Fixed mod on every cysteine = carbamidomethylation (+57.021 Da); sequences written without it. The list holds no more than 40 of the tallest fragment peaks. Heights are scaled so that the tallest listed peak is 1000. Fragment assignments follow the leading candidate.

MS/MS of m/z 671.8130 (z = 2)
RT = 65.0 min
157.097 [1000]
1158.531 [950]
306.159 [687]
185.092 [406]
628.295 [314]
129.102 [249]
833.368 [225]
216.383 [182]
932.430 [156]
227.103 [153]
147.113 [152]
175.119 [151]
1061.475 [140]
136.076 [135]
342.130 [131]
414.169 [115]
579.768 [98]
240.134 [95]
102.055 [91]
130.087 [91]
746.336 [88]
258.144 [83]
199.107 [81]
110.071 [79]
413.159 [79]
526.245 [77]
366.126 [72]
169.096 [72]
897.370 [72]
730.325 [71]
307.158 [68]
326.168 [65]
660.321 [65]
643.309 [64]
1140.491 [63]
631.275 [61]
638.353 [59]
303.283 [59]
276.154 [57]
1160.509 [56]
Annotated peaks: 102.06: immonium E, 129.10: y1-H2O+, 130.09: y1-NH3+, 136.08: immonium Y, 147.11: y1+, 157.10: a2+, 185.09: b2+, 199.11: internal-PE-CO, 227.10: internal-PE, 258.14: y2-H2O+, 276.15: y2+, 326.17: internal-PEV, 526.25: y4+, 579.77: y10++, 628.30: y11++, 746.34: y6+, 833.37: y7+, 932.43: y8+, 1061.48: y9+, 1158.53: y10+
Best hit: SPPEVSGYSYEK
Assignment confidence: 0.99
Could also be: -
Mods: none
Error: +1.9 ppm
Matched intensity: 67%
Backbone bonds with an ion: 9 of 11

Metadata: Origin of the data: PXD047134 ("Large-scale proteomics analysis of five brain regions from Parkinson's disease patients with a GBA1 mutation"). This sample is of Homo sapiens origin. Recorded for this sample: material: brain tissue; clinical group: idiopathic Parkinson's disease. The sample was digested using trypsin. Spectra were recorded on Q Exactive HF using HCD fragmentation.